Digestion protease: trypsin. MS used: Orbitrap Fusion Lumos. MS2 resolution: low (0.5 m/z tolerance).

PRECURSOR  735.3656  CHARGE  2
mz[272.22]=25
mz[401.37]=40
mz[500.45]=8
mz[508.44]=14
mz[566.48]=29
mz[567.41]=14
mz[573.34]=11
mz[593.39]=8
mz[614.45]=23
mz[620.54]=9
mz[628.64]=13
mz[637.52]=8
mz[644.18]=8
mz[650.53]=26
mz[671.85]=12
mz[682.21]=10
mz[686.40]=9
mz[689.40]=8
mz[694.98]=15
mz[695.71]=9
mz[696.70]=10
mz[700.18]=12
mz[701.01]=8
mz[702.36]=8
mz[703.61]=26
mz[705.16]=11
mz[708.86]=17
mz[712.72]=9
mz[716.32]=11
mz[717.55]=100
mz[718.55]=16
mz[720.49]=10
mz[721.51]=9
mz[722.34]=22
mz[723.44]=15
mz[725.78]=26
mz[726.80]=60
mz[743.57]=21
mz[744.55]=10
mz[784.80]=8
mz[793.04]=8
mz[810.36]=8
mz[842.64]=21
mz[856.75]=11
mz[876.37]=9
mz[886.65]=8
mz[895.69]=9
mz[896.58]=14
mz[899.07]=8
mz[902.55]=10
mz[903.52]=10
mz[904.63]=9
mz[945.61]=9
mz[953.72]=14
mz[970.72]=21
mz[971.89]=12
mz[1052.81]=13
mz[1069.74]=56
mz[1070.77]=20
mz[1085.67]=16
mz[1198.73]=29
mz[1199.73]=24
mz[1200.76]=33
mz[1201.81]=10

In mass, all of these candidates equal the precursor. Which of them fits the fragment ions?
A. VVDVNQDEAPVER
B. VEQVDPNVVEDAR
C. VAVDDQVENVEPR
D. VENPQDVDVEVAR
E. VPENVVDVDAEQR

Selected: C, VAVDDQVENVEPR. Looking at matched b and y ions, we get 4 for A, 2 for B, 14 for C, 2 for D and 2 for E.

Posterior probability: 0.99
Peak labels: 726.80 parent-H2O²⁺, 1069.74 b10, 401.37 y3, 1200.76 y10, 1198.73 b11, 650.53 y11²⁺, 272.22 y2, 1199.73 b11 13C, 614.45 y5, 743.57 y6, 842.64 y7, 970.72 y8, 1070.77 b10 13C, 1085.67 y9, 971.89 y8 13C, 744.55 y6 13C, 1201.81 y10 13C